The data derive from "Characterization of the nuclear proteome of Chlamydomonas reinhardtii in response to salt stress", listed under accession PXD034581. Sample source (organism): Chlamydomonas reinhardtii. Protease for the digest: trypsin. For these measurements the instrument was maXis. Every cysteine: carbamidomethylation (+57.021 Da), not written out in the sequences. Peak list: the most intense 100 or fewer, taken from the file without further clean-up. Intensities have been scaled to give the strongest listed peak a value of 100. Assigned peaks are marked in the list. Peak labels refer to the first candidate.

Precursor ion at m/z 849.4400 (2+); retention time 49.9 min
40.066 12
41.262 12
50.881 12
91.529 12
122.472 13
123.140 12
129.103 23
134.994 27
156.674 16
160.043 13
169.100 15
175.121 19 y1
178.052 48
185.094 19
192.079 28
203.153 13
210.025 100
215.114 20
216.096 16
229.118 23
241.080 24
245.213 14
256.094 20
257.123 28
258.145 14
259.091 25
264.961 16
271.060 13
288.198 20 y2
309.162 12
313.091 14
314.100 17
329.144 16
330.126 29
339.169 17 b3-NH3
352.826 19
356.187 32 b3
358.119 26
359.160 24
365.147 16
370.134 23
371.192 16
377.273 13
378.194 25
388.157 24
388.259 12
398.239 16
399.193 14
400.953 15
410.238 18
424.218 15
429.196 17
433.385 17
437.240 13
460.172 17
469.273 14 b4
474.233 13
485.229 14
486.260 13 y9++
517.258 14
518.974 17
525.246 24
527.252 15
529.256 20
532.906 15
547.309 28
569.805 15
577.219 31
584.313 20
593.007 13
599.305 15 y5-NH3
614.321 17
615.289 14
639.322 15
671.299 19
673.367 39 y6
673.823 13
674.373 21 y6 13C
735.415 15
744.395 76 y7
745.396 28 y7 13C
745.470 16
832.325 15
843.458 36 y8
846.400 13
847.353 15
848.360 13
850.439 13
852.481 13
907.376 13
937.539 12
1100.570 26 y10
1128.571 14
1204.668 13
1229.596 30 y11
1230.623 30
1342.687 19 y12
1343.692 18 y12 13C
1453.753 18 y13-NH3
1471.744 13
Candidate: VQQLEEQVAGAEQLR (confidence 0.99)
Modifications: none
Theoretical neutral mass: 1696.8744 Da
Mass error: -5.3 ppm
Backbone bonds with an ion: 9 of 14
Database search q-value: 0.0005
Protein match: Uncharacterized protein (CHLRE_03g177950v5, A0A2K3DXJ4)
Position in protein: 991-1005
Observed mass: 1696.865 Da
Order not shown by the fragments: V1-Q3, G10-Q13